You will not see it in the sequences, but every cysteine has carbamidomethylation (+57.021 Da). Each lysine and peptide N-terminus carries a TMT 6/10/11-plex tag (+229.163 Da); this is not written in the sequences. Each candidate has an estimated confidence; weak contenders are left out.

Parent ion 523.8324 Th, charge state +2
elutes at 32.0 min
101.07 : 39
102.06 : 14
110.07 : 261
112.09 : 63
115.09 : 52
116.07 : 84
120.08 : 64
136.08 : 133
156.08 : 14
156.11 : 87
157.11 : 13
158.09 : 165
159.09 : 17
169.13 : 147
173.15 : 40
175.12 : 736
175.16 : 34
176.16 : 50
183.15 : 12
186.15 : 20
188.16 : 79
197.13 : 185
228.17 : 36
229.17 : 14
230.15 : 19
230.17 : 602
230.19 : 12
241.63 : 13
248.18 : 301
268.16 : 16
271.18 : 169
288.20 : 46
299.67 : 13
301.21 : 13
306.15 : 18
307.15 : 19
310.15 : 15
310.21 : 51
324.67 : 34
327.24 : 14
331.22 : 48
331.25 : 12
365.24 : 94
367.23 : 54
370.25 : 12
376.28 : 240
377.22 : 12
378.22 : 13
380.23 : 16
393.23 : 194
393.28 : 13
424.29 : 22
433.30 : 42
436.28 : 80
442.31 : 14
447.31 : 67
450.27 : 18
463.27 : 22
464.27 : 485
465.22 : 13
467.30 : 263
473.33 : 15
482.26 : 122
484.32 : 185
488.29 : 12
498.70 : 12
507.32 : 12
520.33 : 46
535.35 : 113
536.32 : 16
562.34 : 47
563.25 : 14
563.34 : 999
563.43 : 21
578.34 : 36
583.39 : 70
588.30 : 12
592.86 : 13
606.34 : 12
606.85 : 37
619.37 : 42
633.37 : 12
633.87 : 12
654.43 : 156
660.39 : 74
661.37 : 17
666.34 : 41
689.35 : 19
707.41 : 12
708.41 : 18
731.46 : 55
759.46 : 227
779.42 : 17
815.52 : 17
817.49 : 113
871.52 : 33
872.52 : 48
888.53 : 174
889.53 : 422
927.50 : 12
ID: YAVPVLR
Match confidence: very strong, 99%
Next best: none close
PTMs: only the fixed ones; Molecular formula: C47[13C]4H84N11[15N]O11; Matched intensity: 61%; Backbone bonds with an ion: 6 of 6; Source protein: Protein disulfide-isomerase A5 (PDIA5, Q14554); Location: 364-370; Measured neutral mass: 1045.650 Da
Peak identities: 112.09 is imm(R-NH3), 136.08 is imm(Y), 157.11 is y1-H2O+, 158.09 is y1-NH3+, 169.13 is int VP-CO, 175.12 is y1+, 197.13 is int VP, 230.17 is whole tag, 268.16 is int AVP, 271.18 is y2-NH3+, 288.20 is y2+, 310.21 is int PVL, 365.24 is a1+, 367.23 is int AVPV, 370.25 is y3-NH3+, 393.23 is b1+, 436.28 is a2+, 464.27 is b2+, 467.30 is y4-NH3+, 484.32 is y4+, 535.35 is a3+, 563.34 is b3+, 583.39 is y5+, 654.43 is y6+, 660.39 is b4+, 731.46 is a5+, 759.46 is b5+

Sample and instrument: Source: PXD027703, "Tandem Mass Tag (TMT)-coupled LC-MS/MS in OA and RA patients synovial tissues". Sample from Homo sapiens. Conditions of this sample: run type: fraction series; material: synovial tissue; mixed groups: rheumatoid arthritis pools and osteoarthritis pools; extract: high pH reversed-phase peptide fraction. Digestion enzyme: trypsin. Precursors were fragmented using HCD; instrument: Q Exactive.